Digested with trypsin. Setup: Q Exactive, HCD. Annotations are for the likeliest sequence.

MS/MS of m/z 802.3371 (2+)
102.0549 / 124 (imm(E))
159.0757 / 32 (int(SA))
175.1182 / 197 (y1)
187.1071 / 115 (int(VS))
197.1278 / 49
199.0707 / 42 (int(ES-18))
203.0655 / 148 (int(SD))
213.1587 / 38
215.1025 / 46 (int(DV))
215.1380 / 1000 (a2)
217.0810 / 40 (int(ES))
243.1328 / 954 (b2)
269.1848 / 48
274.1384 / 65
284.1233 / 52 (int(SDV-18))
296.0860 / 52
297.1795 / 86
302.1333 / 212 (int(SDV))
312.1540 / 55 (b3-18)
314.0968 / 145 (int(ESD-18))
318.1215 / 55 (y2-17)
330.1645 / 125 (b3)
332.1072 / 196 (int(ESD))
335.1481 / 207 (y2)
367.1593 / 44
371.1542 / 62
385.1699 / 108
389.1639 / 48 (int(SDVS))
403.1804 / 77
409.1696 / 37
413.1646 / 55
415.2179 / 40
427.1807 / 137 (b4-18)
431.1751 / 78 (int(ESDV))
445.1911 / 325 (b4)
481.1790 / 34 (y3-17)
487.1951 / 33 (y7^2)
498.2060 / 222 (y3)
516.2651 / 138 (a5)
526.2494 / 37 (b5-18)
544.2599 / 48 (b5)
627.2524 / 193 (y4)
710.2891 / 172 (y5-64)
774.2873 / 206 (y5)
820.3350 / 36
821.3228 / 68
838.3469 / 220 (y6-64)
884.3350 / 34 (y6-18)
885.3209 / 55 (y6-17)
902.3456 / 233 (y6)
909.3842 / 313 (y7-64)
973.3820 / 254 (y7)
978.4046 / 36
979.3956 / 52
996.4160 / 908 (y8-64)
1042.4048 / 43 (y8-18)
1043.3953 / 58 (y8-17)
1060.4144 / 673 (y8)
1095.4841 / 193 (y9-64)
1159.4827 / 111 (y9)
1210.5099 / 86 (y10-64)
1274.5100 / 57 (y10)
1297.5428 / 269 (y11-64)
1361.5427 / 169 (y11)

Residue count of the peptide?
13 residues.

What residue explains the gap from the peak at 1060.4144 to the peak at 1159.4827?
The step is 99.0683; valine (V) has residue mass 99.0684 and matches it.

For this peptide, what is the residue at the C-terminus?
The residue is arginine (R).

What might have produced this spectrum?
LESDVSAQM[Oxidation]EYC[Carbamidomethyl]R - near certain, 99%